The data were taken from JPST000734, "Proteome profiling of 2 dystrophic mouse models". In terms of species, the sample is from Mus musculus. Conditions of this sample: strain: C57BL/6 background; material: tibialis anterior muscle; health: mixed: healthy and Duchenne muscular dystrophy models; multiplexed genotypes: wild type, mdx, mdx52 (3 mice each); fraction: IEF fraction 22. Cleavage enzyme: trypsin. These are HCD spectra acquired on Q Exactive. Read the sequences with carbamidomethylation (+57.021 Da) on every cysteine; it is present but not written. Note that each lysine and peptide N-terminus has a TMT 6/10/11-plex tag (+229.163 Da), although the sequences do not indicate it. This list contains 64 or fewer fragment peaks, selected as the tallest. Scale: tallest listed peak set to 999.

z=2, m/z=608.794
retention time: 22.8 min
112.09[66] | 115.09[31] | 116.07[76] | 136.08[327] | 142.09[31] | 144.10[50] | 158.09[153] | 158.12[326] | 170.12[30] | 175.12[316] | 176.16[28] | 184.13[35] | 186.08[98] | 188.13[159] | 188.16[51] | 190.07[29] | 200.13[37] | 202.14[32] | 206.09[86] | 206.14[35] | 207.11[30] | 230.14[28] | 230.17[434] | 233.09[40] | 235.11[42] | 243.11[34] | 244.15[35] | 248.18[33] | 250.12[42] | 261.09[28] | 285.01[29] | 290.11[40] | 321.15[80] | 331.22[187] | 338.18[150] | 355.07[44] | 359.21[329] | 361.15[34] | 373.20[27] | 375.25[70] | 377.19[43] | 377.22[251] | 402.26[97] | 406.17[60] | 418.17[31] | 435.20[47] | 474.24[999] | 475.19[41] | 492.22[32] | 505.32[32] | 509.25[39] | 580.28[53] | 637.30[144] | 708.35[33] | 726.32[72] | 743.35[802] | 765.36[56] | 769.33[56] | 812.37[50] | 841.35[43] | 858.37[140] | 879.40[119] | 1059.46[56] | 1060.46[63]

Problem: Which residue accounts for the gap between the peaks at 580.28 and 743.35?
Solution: The gap amounts to 163.07; the matching residue is tyrosine (Y) at residue mass 163.06.

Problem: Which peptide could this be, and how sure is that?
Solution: EN[Deamidated]YAGNYR
ID confidence: 99%
Lower-ranked matches: none found

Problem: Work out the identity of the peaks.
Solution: 474.24: b2+; 743.35: y6+; 230.17: cleaved tag; 359.21: b1+; 136.08: imm(Y); 175.12: y1+; 331.22: a1+; 158.09: y1-NH3+; 338.18: y2+; 637.30: b3+; 858.37: y7+; 879.40: b6+; 321.15: y2-NH3+; 726.32: y6-NH3+; 112.09: imm(R-NH3); 406.17: int(YAGN); 765.36: b5+; 580.28: y5+; 435.20: y3-NH3+; 841.35: y7-NH3+; 235.11: int(YA); 509.25: y4+; 243.11: int(AGN); 708.35: b4+; 492.22: y4-NH3+; 207.11: int(YA-CO)